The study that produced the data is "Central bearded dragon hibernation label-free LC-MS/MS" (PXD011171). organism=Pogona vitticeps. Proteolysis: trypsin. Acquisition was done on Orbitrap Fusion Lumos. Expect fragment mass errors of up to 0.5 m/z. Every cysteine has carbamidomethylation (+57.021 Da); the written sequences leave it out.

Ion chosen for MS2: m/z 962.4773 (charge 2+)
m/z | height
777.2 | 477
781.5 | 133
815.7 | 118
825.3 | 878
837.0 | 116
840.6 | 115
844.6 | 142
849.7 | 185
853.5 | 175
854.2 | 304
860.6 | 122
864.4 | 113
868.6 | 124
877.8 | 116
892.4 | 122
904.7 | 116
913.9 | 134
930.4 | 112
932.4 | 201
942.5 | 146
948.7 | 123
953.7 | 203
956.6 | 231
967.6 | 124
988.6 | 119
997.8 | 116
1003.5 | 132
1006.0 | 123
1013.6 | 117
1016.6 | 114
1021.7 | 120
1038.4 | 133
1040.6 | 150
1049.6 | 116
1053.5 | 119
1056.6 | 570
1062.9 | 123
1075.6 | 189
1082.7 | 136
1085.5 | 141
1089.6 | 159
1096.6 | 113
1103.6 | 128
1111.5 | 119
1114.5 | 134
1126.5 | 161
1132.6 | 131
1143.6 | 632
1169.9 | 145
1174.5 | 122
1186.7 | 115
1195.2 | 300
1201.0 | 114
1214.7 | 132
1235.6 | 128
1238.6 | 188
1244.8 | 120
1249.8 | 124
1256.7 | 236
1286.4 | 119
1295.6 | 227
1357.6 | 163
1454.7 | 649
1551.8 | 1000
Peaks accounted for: 1056.6: y10; 1143.6: y11; 1256.7: y12; 1357.6: y13; 1454.7: y14; 1551.8: y15; 825.3: y16^2; 853.5: y17^2; 781.5: b8; 868.6: b9; 942.5: y9-17; 1238.6: y12-18; 953.7: prec-18^2
Suggested sequence: AFGPPPTLSPVSYSSSSSR (99%)
PTMs: none | Chemical formula: C85H130N22O29 | Precursor error: +1.4 ppm | Share of listed intensity explained: 40% | Bonds covered: 8 of 18 | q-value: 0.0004 | Organism: Pogona vitticeps | Neutral mass: 1922.940 Da | Order taken from the database: A1-F2, P10-R19